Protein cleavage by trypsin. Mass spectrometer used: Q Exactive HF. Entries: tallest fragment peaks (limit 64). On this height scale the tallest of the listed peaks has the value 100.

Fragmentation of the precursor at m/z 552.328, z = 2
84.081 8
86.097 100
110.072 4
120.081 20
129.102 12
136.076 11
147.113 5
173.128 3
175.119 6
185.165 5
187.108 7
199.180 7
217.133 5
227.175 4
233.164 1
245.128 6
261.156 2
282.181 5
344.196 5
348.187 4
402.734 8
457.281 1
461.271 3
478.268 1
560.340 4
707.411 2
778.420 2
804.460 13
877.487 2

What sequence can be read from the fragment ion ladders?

Precursor record: m/z 552.328 | charge 2+ | neutral mass 1102.641 Da.

Reading from the C-terminal end, the y series starts at water plus a proton (19.018):
y1 147.113: +128.095 = K
y2 261.156: +114.043 = N
y3 348.187: +87.031 = S
y4 461.271: +113.084 = L/I
y5 560.340: +99.069 = V
y6 707.411: +147.071 = F
y7 804.460: +97.049 = P
Going from the last y ion to the whole peptide (MH+): 299.19 = a gap of unknown composition

Reading, N- to C-terminus: {299.19}PFVLSNK (unresolved stretches are given as masses). L stands for leucine or isoleucine, which have the same mass.

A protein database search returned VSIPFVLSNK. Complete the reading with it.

299.19 = VSI (calculated 299.185)
Peptide mass: 1102.639 Da (calculated).

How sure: 0.99
Labelled peaks:
imm(K-NH3)	84.081
imm(L/I)	86.097
imm(F)	120.081
y1-H2O	129.102
y1	147.113
b2	187.108
int. PF-CO	217.133
int. PF	245.128
y2	261.156
b3-H2O	282.181
int. PFV	344.196
y3	348.187
y7++	402.734
int. IPFV	457.281
y4	461.271
y5	560.340
y6	707.411
y7	804.460